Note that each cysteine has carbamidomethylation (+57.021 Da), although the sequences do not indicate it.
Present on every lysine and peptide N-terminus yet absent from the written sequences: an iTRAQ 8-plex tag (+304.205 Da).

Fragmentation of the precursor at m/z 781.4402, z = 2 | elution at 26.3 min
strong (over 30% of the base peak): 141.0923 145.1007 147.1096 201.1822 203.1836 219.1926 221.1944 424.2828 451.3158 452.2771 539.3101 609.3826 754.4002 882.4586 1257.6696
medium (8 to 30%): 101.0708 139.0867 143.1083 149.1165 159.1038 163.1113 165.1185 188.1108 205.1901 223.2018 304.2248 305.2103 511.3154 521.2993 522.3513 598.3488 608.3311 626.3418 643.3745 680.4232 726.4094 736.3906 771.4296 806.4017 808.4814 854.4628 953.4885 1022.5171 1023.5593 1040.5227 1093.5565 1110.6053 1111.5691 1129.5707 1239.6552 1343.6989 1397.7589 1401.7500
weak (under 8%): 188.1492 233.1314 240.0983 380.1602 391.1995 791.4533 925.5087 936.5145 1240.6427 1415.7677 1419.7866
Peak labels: 101.0708 immonium Q, 305.2103 cleaved tag, 424.2828 a1, 451.3158 y1, 452.2771 b1, 511.3154 a2, 521.2993 b2-H2O, 522.3513 y2, 539.3101 b2, 598.3488 a3, 608.3311 b3-H2O, 609.3826 y3, 626.3418 b3, 680.4232 y4, 726.4094 a4, 736.3906 b4-H2O, 754.4002 b4, 791.4533 y5-NH3, 808.4814 y5, 854.4628 a5, 882.4586 b5, 953.4885 b6, 1022.5171 b7-H2O, 1023.5593 y7, 1040.5227 b7, 1093.5565 b8-H2O, 1110.6053 y8, 1111.5691 b8
Potential peptides:
- FSSQQASAK: 0.99
Modifications: only the fixed ones; Elemental formula: C54[13C]14H112N18[15N]2O21; Calculated monoisotopic mass: 1560.8721 Da; Precursor mass error: -4.0 ppm; Matched intensity: 48%; Measured neutral mass: 1560.866 Da; Residues the ladder does not order: none

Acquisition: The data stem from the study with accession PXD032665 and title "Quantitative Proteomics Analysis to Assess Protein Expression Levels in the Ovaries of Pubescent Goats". The biological source of the sample is Capra hircus. Sample details: strain: Anhui white goat; material: ovary; itraq mix: prepubertal and pubertal ovaries. Cleavage enzyme: trypsin. Instrument for these spectra: Q Exactive HF.